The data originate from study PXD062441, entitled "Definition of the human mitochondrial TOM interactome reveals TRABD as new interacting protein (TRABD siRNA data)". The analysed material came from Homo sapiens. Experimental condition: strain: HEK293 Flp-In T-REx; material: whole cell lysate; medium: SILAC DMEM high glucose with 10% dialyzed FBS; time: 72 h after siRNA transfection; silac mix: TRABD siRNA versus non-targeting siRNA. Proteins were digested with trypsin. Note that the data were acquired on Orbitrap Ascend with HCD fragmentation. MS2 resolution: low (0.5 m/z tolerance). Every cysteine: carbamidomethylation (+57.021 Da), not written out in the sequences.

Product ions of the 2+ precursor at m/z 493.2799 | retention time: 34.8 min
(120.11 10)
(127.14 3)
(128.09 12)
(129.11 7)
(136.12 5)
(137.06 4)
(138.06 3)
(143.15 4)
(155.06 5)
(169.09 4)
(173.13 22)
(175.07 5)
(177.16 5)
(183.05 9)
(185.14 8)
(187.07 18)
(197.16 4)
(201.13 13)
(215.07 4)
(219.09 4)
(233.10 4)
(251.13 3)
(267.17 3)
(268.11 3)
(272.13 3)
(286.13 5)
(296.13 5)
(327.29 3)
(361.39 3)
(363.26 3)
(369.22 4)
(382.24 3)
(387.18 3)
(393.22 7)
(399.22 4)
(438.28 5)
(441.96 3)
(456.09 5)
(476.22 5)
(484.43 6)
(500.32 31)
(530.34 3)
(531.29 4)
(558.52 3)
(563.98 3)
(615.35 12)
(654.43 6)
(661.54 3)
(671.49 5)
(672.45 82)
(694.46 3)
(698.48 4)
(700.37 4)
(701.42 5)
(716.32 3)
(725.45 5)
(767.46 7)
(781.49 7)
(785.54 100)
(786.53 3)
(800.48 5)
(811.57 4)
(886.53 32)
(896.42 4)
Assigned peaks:
* 185.14 = y1
* 399.22 = y3
* 500.32 = y4
* 615.35 = y5
* 672.45 = y6
* 785.54 = y7
* 886.53 = y8
* 201.13 = b2
* 700.37 = b7
* 382.24 = y3-NH3
* 654.43 = y6-H2O
* 767.46 = y7-H2O
* 183.05 = b2-H2O
* 296.13 = b3-H2O
* 173.13 = a2
* 786.53 = y7 13C
Possible identities:
- VTLGDTLTR[Label:13C(6)15N(4)] [almost certain, 99%]
Modifications: a heavy SILAC label on R9
Calculated monoisotopic mass: 984.5479 Da
Cleavages seen: 8 of 8
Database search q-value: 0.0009
Observed mass: 984.545 Da
Residues the ladder does not order: none